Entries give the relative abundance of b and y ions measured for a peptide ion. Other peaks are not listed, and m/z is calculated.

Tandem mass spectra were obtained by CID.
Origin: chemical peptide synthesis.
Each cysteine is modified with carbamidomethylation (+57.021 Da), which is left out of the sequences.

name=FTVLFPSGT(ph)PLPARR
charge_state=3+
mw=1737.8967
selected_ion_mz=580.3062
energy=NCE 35
201.632 (2.0) "y_3(2+)",
249.123 (13.0) "b_2",
250.159 (3.0) "y_4(2+)",
331.220 (7.0) "y_2",
348.192 (7.0) "b_3",
355.227 (11.0) "y_6(2+)",
461.276 (17.0) "b_4",
474.245 (3.0) "y_8(2+)",
499.310 (2.0) "y_4",
517.761 (19.0) "y_9(2+)",
566.287 (73.0) "y_10(2+)",
608.344 (10.0) "b_5",
639.821 (100.0) "y_11(2+)",
696.363 (52.0) "y_12(2+)",
705.397 (1.0) "b_6",
709.447 (4.0) "y_6",
745.898 (62.0) "y_13(2+)",
796.421 (10.0) "y_14(2+)"
END

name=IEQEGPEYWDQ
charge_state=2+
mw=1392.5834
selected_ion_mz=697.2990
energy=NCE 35
243.134 (4.0) "b_2",
262.103 (32.0) "y_2",
371.193 (14.0) "b_3",
448.183 (54.0) "y_3",
500.235 (32.0) "b_4",
557.257 (21.0) "b_5",
611.246 (100.0) "y_4",
654.309 (14.0) "b_6",
740.289 (3.0) "y_5",
783.352 (84.0) "b_7",
837.341 (31.0) "y_6",
894.363 (43.0) "y_7",
946.415 (56.0) "b_8",
1023.405 (21.0) "y_8",
1132.495 (46.0) "b_9",
1151.464 (2.0) "y_9",
1247.521 (21.0) "b_10"
END

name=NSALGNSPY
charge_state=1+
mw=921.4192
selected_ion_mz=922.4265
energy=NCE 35
273.119 (3.0) "b_3",
279.134 (10.0) "y_2",
366.166 (5.0) "y_3",
386.203 (6.0) "b_4",
443.225 (9.0) "b_5",
480.209 (2.0) "y_4",
537.230 (12.0) "y_5",
557.268 (13.0) "b_6",
644.300 (100.0) "b_7",
650.314 (55.0) "y_6",
721.352 (16.0) "y_7",
741.353 (3.0) "b_8",
808.384 (5.0) "y_8"
END

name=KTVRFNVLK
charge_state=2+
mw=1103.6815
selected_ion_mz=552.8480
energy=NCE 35
230.150 (3.4) "b_2",
243.163 (5.2) "b_4(2+)",
260.197 (24.1) "y_2",
359.265 (5.2) "y_3",
373.719 (3.4) "b_6(2+)",
388.742 (3.4) "y_6(2+)",
423.253 (37.9) "b_7(2+)",
438.277 (5.2) "y_7(2+)",
473.308 (6.9) "y_4",
479.795 (98.3) "b_8(2+)",
485.319 (12.1) "b_4",
488.801 (79.3) "y_8(2+)",
620.377 (8.6) "y_5",
632.388 (3.4) "b_5",
746.431 (13.8) "b_6",
776.478 (5.2) "y_6",
845.499 (58.6) "b_7",
875.546 (10.3) "y_7",
958.583 (100.0) "b_8",
976.594 (27.6) "y_8"
END

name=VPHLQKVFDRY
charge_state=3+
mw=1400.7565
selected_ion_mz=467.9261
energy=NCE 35
197.128 (10.0) "b_2",
350.177 (30.0) "y_5(2+)",
352.216 (20.0) "b_6(2+)",
401.750 (20.0) "b_7(2+)",
414.224 (20.0) "y_6(2+)",
453.209 (20.0) "y_3",
534.795 (60.0) "y_8(2+)",
600.278 (80.0) "y_4",
603.325 (100.0) "y_9(2+)",
651.851 (60.0) "y_10(2+)",
699.346 (20.0) "y_5",
703.425 (10.0) "b_6"
END

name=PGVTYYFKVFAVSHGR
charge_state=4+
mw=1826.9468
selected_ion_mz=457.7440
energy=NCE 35
155.081 (7.0) "b_2",
175.119 (8.0) "y_1",
185.103 (17.0) "y_3(2+)",
228.619 (21.0) "y_4(2+)",
232.140 (17.0) "y_2",
254.150 (8.0) "b_3",
258.473 (3.0) "y_7(3+)",
278.154 (10.0) "y_5(2+)",
291.496 (1.0) "y_8(3+)",
313.672 (8.0) "y_6(2+)",
334.194 (6.0) "y_9(3+)",
355.198 (5.0) "b_4",
369.199 (36.0) "y_3",
383.217 (11.0) "y_10(3+)",
387.206 (17.0) "y_7(2+)",
436.741 (33.0) "y_8(2+)",
437.572 (6.0) "y_11(3+)",
478.747 (1.0) "b_8(2+)",
491.926 (16.0) "y_12(3+)",
500.788 (28.0) "y_9(2+)",
518.261 (19.0) "b_5",
525.609 (68.0) "y_13(3+)",
528.282 (5.0) "b_9(2+)",
532.945 (6.0) "b_14(3+)",
551.952 (1.0) "b_15(3+)",
555.300 (17.0) "y_5",
558.631 (16.0) "y_14(3+)",
574.322 (22.0) "y_10(2+)",
577.639 (100.0) "y_15(3+)",
601.816 (5.0) "b_10(2+)",
626.337 (14.0) "y_6",
637.334 (12.0) "b_11(2+)",
655.854 (39.0) "y_11(2+)",
681.324 (22.0) "b_6",
686.869 (3.0) "b_12(2+)",
730.385 (3.0) "b_13(2+)",
737.385 (32.0) "y_12(2+)",
773.405 (10.0) "y_7",
787.909 (40.0) "y_13(2+)",
828.393 (21.0) "b_7",
872.474 (5.0) "y_8",
956.488 (3.0) "b_8"
END

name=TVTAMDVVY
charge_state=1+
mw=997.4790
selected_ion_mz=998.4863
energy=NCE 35
504.249 (3.5) "b_5",
619.276 (12.3) "b_6",
697.323 (3.5) "y_6",
718.344 (57.9) "b_7",
798.370 (12.3) "y_7",
817.412 (100.0) "b_8"
END

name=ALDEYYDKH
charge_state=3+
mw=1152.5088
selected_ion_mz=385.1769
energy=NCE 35
156.077 (1.0) "y_1",
185.128 (7.0) "b_2",
363.166 (5.0) "y_5(2+)",
427.688 (3.0) "y_6(2+)",
485.201 (100.0) "y_7(2+)",
541.743 (7.0) "y_8(2+)"
END